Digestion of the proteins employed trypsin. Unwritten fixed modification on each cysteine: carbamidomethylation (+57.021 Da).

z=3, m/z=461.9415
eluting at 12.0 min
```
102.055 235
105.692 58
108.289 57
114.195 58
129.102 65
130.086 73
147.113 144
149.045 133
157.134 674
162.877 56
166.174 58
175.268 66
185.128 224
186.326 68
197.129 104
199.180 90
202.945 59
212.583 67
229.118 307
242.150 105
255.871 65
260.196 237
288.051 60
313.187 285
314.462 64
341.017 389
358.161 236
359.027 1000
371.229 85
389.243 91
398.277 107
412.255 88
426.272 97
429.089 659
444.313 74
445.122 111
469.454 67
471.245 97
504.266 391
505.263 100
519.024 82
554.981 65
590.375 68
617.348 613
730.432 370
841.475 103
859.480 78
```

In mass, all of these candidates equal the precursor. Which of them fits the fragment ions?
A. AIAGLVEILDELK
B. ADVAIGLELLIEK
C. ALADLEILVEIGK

It's A: AIAGLVEILDELK. Matched fragment ions of the b and y series: 10 for A, 2 for B and 2 for C.

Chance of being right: 0.99
Peak assignments:
y1: 147.113
y2: 260.196
y3: 389.243
y4: 504.266
y5: 617.348
y6: 730.432
y7: 859.480
b2: 185.128
b4: 313.187
b5: 426.272
y1-H2O: 129.102
y1-NH3: 130.086
y3-H2O: 371.229
y7-H2O: 841.475
a2: 157.134
a5: 398.277
int(VE): 229.118
int(IAG): 242.150
int(LDE): 358.161
int(EILD): 471.245
immonium E: 102.055